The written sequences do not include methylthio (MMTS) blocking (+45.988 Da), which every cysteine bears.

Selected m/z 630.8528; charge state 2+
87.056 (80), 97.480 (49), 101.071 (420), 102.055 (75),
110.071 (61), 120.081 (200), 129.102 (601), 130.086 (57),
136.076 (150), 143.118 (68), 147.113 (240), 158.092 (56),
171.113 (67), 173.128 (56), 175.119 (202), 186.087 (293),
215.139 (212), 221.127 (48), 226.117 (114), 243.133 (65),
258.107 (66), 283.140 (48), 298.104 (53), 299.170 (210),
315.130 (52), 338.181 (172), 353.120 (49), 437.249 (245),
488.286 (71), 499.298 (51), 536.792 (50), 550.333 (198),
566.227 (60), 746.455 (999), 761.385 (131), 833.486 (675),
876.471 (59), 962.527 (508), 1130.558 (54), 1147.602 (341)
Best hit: IGQESPVIVYR
Reliability: 99%
Modifications: none | Formula: C57H93N15O17 | Precursor error: +2.9 ppm | Bond coverage: 9 of 10 | Source protein: Uncharacterized ATP-dependent helicase IRC5 (IRC5, P43610) | Residues: 716-726 | Protein's organism: Saccharomyces cerevisiae | Neutral mass: 1259.691 Da
Explained peaks:
87.056 (80) (unknown), 97.480 (49) (unknown), 101.071 (420) (immonium Q), 102.055 (75) (immonium E),
110.071 (61) (unknown), 120.081 (200) (unknown), 129.102 (601) (unknown), 130.086 (57) (unknown),
136.076 (150) (immonium Y), 143.118 (68) (a2), 147.113 (240) (unknown), 158.092 (56) (y1-NH3),
171.113 (67) (b2), 173.128 (56) (unknown), 175.119 (202) (y1), 186.087 (293) (internal GQ),
215.139 (212) (unknown), 221.127 (48) (unknown), 226.117 (114) (unknown), 243.133 (65) (unknown),
258.107 (66) (internal QE), 283.140 (48) (unknown), 298.104 (53) (unknown), 299.170 (210) (b3),
315.130 (52) (internal GQE), 338.181 (172) (y2), 353.120 (49) (unknown), 437.249 (245) (y3),
488.286 (71) (unknown), 499.298 (51) (unknown), 536.792 (50) (y9-H2O^2), 550.333 (198) (y4),
566.227 (60) (unknown), 746.455 (999) (y6), 761.385 (131) (unknown), 833.486 (675) (y7),
876.471 (59) (unknown), 962.527 (508) (y8), 1130.558 (54) (unknown), 1147.602 (341) (y10)

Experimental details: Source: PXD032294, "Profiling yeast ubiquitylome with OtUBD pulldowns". Species of origin: Saccharomyces cerevisiae. Recorded for this sample: material: whole cell lysate, affinity pulldown eluate; medium: YPD; time: mid-exponential phase. Protease: trypsin. The experiment used Q Exactive as its mass spectrometer.